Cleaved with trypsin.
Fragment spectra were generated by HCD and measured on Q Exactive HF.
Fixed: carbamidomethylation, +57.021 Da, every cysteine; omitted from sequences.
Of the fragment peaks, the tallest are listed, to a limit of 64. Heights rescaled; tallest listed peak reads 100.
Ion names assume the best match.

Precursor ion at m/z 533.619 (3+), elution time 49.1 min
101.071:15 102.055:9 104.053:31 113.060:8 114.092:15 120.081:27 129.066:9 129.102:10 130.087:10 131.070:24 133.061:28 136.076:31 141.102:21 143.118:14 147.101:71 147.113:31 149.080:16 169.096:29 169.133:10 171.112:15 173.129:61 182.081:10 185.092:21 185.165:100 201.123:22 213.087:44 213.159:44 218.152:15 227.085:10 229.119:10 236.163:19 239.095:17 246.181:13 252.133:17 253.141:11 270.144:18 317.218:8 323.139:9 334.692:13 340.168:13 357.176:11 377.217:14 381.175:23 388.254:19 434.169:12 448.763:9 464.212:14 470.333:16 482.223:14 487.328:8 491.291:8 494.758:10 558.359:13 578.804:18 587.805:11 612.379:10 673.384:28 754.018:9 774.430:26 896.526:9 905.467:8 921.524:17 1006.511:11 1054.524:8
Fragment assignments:
m/z 147.113: y1 +K
m/z 246.181: y2 +V
m/z 317.218: y3 +A
m/z 388.254: y4 +A
m/z 487.328: y5 +V
m/z 558.359: y6 +A
m/z 673.384: y7 +D
m/z 774.430: y8 +T
m/z 905.467: y9 +M
m/z 1006.511: y10 +T
m/z 587.805: y12^2+ +PA
m/z 213.159: b2 +IV
m/z 129.102: y1-H2O
m/z 130.087: y1-NH3
m/z 494.758: y10-H2O^2+
m/z 578.804: y12-H2O^2+
m/z 185.165: a2
m/z 252.133: PAT-H2O internal
m/z 270.144: PAT internal
m/z 357.176: DAVA internal
m/z 381.175: PDPA internal
m/z 482.223: PDPAT internal
m/z 104.053: Imm-M
Best candidate: IVPDPATMTDAVAAVK (prob. 0.99)
Mods: none
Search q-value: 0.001
Observed mass: 1597.835 Da